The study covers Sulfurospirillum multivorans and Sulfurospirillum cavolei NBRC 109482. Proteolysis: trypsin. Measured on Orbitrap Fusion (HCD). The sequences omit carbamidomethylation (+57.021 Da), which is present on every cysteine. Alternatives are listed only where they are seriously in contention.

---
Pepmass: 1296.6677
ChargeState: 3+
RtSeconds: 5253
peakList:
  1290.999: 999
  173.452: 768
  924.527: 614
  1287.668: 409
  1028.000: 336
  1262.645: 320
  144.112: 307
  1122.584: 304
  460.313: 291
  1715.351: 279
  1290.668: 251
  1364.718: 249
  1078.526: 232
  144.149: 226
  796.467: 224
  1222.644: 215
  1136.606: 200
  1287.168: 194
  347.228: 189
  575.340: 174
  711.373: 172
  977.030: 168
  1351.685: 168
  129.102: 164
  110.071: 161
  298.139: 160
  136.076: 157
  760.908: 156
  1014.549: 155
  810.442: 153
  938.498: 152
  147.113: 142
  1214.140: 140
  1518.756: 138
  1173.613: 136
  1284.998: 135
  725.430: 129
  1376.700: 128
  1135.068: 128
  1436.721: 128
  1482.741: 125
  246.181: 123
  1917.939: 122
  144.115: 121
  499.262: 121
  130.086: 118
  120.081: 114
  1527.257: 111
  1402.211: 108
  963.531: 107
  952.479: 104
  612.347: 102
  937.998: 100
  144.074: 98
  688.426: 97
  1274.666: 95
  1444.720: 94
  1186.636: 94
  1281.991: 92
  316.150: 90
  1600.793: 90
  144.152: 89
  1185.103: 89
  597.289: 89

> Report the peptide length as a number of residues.
It contains 35 residues.

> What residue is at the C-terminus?
Lysine, written K.

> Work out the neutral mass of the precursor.
Taking the proton mass 1.00728 off the m/z and then multiplying by 3 gives 3886.981 Da.

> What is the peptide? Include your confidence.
{"RVNELLAQPDIDGVVITHGTDTVEETSYFLDLTVK": "99%"}

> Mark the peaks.
y1 +K (147.113); y2 +V (246.181); y3 +T (347.228); y4 +L (460.313); y5 +D (575.340); y6 +L (688.426); y10 (1186.636); y12 +EE (1444.720); y17 (1917.939); y18++ +H (1028.000); y19++ +T (1078.526); y20++ +I (1135.068); y23++ +GVV (1262.645); y25++ +ID (1376.700); y27++ +PD (1482.741); b4 (499.262); b5 +L (612.347); b6 +L (725.430); b7 +A (796.467); b8 +Q (924.527); b10 +PD (1136.606); b12 +ID (1364.718); b13++ +G (711.373); b14++ +V (760.908); b15++ +V (810.442); b19++ (1014.549); b21++ +TD (1122.584); b23++ +TV (1222.644); b24++ +E (1287.168); b25++ +E (1351.685); b26++ +T (1402.211); b28++ +SY (1527.257); b29++ +F (1600.793); y1-H2O (129.102); y1-NH3 (130.086); b2-NH3++ (120.081); b18-H2O++ (977.030); b23-NH3++ (1214.140); b27-H2O++ (1436.721); b28-NH3++ (1518.756); prec-H2O+++ (1290.668); prec-NH3+++ (1290.999); internal-DTV-H2O (298.139); internal-DTV (316.150); internal-PDIDGV (597.289); imm(H) (110.071); imm(Y) (136.076); b24++ 13C (1287.668)

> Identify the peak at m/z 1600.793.
The identity of the m/z 1600.793 peak is b29++: the first 29 residues (RVNELLAQPDIDGVVITHGTDTVEETSYF), charge 2+.

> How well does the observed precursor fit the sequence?
By calculation the m/z is 1296.6686, which means an error of -0.7 ppm.

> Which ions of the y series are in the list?
y1, y2, y3, y4, y5, y6, y10, y12, y17, y18, y19, y20, y23, y25 and y27.